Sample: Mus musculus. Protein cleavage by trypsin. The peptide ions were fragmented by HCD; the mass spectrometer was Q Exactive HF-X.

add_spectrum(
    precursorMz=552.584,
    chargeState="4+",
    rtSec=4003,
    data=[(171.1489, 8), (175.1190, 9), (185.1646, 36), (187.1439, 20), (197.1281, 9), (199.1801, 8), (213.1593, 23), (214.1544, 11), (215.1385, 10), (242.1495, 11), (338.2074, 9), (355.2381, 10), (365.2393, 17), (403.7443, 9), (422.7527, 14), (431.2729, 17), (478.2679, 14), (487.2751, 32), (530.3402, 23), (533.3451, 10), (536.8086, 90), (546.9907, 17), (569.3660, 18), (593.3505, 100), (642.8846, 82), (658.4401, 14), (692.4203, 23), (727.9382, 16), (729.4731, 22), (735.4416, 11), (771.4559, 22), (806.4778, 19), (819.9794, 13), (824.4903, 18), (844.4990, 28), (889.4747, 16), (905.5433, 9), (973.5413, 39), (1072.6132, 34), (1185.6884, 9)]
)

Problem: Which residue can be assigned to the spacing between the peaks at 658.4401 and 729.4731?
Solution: The spacing comes out at 71.0330. That corresponds to alanine (A), residue mass 71.0371.

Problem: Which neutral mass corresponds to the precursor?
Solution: 2206.307 Da, where the mass equals 4 times (m/z − 1.00728).

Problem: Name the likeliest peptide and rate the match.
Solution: QLLLTPSAVVIVEDAKVKQR
Assignment confidence: 0.99

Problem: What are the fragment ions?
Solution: y(10)++ = 593.3505, y(9)++ = 536.8086, y(11)++ = 642.8846, y(8) = 973.5413, VI-CO internal = 185.1646, y(9) = 1072.6132, y(8)++ = 487.2751, y(7) = 844.4990, y(12)++ = 692.4203, VI internal = 213.1593, y(4) = 530.3402, y(14)++ = 771.4559, y(6) = 729.4731, LT-CO internal = 187.1439, b(8)-H2O = 806.4778, b(5) = 569.3660, b(8) = 824.4903, y(3) = 431.2729, y(6)++ = 365.2393, y(15)+++ = 546.9907, y(13)++ = 727.9382, y(5) = 658.4401, y(7)++ = 422.7527, y(8)-H2O++ = 478.2679, y(15)++ = 819.9794, b(2) = 242.1495, b(7)-H2O = 735.4416, a(2) = 214.1544, b(3) = 355.2381, LT internal = 215.1385, b(9)-H2O = 905.5433, b(3)-NH3 = 338.2074, LT-H2O internal = 197.1281, y(1) = 175.1190, y(10) = 1185.6884

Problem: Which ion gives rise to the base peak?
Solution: The ion y(10)++ gives the peak at m/z 593.3505; it corresponds to the last 10 residues (IVEDAKVKQR), charge 2+.

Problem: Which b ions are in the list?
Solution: b2, b3, b5 and b8.

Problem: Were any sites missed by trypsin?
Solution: Missed sites: 2, after K16 and K18.

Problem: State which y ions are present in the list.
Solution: y1, y3, y4, y5, y6, y7, y8, y9, y10, y11, y12, y13, y14 and y15.